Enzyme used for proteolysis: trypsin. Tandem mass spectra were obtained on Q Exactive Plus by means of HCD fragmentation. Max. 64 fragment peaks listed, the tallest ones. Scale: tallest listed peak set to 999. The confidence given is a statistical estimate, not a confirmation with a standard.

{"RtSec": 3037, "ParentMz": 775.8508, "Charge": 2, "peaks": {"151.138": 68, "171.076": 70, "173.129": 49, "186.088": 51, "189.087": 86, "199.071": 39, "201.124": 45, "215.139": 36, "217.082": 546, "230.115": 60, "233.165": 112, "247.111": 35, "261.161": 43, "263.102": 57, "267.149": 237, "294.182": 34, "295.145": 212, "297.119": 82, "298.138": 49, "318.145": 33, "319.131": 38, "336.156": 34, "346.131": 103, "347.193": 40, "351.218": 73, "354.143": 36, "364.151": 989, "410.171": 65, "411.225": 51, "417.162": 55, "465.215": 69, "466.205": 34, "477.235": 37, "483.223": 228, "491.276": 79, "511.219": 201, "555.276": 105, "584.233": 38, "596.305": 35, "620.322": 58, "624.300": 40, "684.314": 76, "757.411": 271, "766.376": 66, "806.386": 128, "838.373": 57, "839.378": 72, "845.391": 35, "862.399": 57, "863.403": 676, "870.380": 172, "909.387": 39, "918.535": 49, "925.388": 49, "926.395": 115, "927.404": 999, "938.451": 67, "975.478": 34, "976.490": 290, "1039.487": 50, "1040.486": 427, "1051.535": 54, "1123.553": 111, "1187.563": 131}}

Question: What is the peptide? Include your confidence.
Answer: TDFFIGGEEGM(ox)AEK(+4), probability 99%

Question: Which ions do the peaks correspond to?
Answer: y1 151.14 | a2 189.09 | b2-H2O 199.07 | b2 217.08 | internal FI-CO 233.17 | internal FI 261.16 | internal DF 263.10 | internal FF-CO 267.15 | internal FF 295.15 | a3 336.16 | y3 351.22 | b3 364.15 | internal DFF 410.17 | a4 483.22 | y5-CH4SO 491.28 | b4 511.22 | y5 555.28 | a5 596.31 | y6-CH4SO 620.32 | b5 624.30 | y6 684.31 | y8-CH4SO 806.39 | y9-CH4SO 863.40 | y8 870.38 | y9-H2O 909.39 | y9 927.40 | y10-CH4SO 976.49 | y10 1040.49 | y11-CH4SO 1123.55 | y11 1187.56